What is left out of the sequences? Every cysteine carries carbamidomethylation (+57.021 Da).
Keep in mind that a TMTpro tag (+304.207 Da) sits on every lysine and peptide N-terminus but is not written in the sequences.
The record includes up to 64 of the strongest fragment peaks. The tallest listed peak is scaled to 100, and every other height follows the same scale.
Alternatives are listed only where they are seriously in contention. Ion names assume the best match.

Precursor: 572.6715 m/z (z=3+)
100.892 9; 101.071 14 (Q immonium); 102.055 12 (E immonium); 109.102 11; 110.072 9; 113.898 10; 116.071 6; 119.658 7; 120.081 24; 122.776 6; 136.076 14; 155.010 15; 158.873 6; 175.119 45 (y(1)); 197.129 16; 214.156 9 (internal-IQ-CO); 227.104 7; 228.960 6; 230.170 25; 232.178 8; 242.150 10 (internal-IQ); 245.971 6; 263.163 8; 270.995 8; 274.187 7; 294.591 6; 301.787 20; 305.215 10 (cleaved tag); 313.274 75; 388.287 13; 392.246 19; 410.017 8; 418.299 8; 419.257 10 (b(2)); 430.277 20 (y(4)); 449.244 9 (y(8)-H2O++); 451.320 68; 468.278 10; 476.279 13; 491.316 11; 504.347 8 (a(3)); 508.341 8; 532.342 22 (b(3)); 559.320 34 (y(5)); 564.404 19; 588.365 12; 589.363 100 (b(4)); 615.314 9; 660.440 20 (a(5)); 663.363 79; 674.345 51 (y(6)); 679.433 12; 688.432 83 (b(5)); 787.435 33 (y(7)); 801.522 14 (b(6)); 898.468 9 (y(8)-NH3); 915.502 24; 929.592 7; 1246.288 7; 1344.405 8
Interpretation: GGIGVIQIDEAALR (prob. 0.99)
Modified residues: only the fixed ones
Theoretical neutral mass: 1714.9902 Da
Error: +1.4 ppm
Share of listed intensity explained: 44%
Bond coverage: 10 of 13
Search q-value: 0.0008
Order not fixed by the main ion series: G1-G2, A11-L13

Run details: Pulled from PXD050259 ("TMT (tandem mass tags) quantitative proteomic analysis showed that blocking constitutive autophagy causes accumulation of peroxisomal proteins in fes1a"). Species of origin: Arabidopsis thaliana. Experimental condition: material: seedlings; medium: MS solid medium. Proteins were proteolysed with trypsin. Acquisition: HCD on Q Exactive HF.